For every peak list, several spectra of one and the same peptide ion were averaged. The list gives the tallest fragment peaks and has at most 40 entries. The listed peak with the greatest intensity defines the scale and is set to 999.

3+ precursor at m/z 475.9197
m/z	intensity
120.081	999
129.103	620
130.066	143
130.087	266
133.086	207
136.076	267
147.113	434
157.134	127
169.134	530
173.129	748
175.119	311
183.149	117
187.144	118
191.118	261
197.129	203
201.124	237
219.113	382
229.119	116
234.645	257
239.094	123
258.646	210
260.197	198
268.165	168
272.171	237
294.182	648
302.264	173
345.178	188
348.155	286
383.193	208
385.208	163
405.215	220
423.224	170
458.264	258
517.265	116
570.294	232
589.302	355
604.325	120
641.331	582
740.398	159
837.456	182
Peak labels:
120.081 imm F
129.103 y1-H2O
130.087 y1-NH3
147.113 y1
169.134 int PV-CO
191.118 int AF-CO
197.129 int PV
201.124 int DI-CO
219.113 int AF
229.119 int DI
268.165 int PVA
294.182 y2
345.178 b3
348.155 int AFE
405.215 y3-H2O
423.224 y3
458.264 b4
570.294 y4
589.302 b5
641.331 y5
740.398 y6
837.456 y7
Putative IDs:
1) TKDIMPVAFEFK (confidence 0.99)
Modifications: none
Molecular formula: C67H104N14O18S
Species: Escherichia coli
Residues the ladder does not order: T1-D3

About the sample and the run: Source species: Escherichia coli. Note that fragmentation was by HCD.